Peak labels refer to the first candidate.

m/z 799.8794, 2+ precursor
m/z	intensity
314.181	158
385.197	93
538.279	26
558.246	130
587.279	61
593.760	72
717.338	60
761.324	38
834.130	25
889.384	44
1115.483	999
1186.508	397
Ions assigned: 1115.483 y9 | 1186.508 y10 | 558.246 y9(2+) | 593.760 y10(2+) | 587.279 y5 | 889.384 y7 | 761.324 y6
What it could be:
1. VDVVAPEQC[Propionamide]PEEGR [toss-up]
Neutral mass: 1597.744 Da

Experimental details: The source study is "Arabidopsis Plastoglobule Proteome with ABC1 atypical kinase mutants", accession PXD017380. This sample is of Arabidopsis thaliana origin. Proteins were cut into peptides with trypsin. What were the spectra measured on? Q Exactive.